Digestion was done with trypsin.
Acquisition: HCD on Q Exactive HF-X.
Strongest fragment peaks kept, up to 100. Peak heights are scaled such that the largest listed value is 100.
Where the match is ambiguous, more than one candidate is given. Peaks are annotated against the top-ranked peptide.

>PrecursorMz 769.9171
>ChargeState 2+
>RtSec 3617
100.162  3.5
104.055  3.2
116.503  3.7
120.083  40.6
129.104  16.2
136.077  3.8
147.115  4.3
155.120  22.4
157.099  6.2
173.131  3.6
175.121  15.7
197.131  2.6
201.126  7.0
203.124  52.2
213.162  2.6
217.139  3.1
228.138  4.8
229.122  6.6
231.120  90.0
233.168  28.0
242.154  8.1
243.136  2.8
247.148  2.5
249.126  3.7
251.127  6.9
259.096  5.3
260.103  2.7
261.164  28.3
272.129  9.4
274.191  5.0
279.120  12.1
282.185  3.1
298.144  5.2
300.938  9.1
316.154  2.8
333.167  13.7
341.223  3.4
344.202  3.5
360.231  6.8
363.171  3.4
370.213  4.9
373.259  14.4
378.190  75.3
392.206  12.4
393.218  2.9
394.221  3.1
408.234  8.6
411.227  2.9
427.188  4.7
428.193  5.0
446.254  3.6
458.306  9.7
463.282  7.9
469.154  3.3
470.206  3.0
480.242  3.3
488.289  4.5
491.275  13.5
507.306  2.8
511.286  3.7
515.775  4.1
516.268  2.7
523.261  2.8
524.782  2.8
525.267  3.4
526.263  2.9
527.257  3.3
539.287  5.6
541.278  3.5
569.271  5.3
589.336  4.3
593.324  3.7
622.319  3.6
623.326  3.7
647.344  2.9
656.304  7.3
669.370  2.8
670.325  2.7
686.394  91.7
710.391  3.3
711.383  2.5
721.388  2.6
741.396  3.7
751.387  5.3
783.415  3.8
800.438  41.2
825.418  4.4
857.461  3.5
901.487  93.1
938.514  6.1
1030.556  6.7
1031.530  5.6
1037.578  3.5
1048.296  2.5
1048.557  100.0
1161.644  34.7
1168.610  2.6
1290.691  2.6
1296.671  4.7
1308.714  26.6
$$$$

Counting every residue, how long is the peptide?
13 amino acid residues.

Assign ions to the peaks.
175.121 y1, 274.191 y2, 373.259 y3, 488.289 y4, 589.336 y5, 686.394 y6, 800.438 y7, 901.487 y8, 1048.557 y9, 524.782 y9++, 1161.644 y10, 1308.714 y11, 231.120 b2, 378.190 b3, 491.275 b4, 669.370 y6-NH3, 783.415 y7-NH3, 392.206 y7-NH3++, 1031.530 y9-NH3, 515.775 y9-H2O++, 516.268 y9-NH3++, 711.383 y12-H2O++, 721.388 b6-H2O, 203.124 a2, 463.282 a4, 233.168 int FL-CO, 249.126 int FT, 251.127 int MF-CO, 261.164 int FL, 279.120 int MF, 298.144 int TDV-H2O, 316.154 int TDV, 363.171 int FTN, 408.234 int FLF, 104.055 M immonium, 120.083 F immonium

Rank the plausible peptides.
VMFLFTNPTDVVR
Assignment confidence: high, 99%
Close rivals: none in contention

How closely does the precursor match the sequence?
Taking 769.9054 as the calculated m/z, the error equals +15.2 ppm.

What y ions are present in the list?
y1, y2, y3, y4, y5, y6, y7, y8, y9, y10 and y11.

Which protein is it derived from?
Fructose-specific PTS enzymes: IIB component (levE, A0A2X0QLZ7, Brochothrix thermosphacta), residues 79 to 91.